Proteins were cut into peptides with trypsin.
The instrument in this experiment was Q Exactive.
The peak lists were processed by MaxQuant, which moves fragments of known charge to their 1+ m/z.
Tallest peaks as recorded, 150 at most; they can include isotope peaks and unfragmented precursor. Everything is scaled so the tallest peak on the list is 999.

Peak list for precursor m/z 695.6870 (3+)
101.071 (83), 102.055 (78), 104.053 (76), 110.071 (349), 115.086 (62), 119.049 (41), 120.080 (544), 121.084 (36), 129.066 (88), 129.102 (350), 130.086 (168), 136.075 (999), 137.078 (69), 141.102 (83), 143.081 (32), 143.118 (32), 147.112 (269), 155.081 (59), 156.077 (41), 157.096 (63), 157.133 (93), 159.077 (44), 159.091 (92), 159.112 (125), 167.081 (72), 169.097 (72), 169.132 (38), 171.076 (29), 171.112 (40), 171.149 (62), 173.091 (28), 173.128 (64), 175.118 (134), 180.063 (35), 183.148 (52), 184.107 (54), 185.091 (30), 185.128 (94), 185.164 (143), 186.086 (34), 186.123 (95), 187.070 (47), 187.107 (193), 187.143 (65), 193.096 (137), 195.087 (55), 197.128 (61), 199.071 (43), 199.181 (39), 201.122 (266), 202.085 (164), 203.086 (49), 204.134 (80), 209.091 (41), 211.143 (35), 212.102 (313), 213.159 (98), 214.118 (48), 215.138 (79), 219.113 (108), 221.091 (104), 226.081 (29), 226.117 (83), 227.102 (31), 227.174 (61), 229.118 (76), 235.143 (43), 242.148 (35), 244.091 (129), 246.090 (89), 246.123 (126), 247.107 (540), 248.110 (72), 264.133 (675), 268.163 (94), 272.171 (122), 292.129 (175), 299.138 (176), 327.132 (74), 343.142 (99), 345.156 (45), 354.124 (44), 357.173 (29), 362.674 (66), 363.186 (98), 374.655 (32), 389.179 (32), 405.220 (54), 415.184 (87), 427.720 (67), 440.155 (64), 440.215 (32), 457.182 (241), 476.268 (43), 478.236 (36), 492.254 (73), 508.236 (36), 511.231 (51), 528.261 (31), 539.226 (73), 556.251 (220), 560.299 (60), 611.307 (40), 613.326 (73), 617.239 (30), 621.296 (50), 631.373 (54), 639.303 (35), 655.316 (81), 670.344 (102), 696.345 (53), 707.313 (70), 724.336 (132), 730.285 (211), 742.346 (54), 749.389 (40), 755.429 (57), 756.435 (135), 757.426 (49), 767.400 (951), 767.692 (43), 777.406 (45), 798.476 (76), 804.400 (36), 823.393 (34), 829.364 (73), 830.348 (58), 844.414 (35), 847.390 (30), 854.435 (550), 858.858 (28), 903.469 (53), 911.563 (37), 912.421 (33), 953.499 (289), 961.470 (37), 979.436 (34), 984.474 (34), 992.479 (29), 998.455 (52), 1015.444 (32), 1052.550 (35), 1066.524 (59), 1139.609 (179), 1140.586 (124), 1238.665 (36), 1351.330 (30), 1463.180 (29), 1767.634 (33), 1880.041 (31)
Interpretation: QYPNMNVVSVVSPGHLSEK
ID confidence: secure
Mods: none
Theoretical neutral mass: 2084.0361 Da
Share of listed intensity explained: 44%
Bond coverage: 12 of 18
Neutral mass: 2084.039 Da
Peak assignments:
mz,ion
101.071,a1
102.055,imm. E
104.053,imm. M
110.071,imm. H
129.102,y1-18
130.086,y1-17
136.075,imm. Y
137.078,imm. Y isotope
147.112,y1
173.091,y3-18^2+
264.133,a2
292.129,b2
343.142,int PNM
345.156,int MNV
363.186,y3
389.179,b3
405.220,int PGHL
427.720,y8^2+
457.182,int PNMN
476.268,y4
492.254,int PGHLS
556.251,int PNMNV
613.326,y5
617.239,b5-17
621.296,int PGHLSE
655.316,int PNMNVV
670.344,y6
749.389,y7-18
767.400,y7
829.364,b7-18
830.348,b7-17
854.435,y8
953.499,y9
1139.609,y11
1238.665,y12